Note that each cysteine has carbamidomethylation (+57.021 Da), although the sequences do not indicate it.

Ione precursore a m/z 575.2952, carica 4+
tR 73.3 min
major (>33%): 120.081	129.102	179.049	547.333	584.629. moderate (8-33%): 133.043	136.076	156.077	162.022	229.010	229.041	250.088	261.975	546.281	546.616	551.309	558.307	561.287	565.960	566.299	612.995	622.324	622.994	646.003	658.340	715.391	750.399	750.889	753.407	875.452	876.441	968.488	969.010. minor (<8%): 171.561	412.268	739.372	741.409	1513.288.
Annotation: 584.63 = b15+++, 179.05 = y1, 622.32 = b16+++, 646.00 = b17+++, 133.04 = imm C(cam), 876.44 = b15++, 750.40 = b13++, 250.09 = y2, 546.62 = b14+++ iso1, 546.28 = b14+++
Best match: KAHRLLGHWEEAAHDLALAC - 90%
Calculated mass: 2297.1488 Da | Error: +1.3 ppm | Explained intensity: 39% | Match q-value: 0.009 | Precursor neutral mass: 2297.152 Da | Order taken from the database: K1-A13

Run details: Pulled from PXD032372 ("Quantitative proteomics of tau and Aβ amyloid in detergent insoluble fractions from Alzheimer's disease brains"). This sample is of Homo sapiens origin. Sample conditions: material: frontal cortex; clinical group: Alzheimer's disease. The sample was digested using Lys-N. Spectra were acquired by HCD fragmentation; the instrument was Orbitrap Eclipse.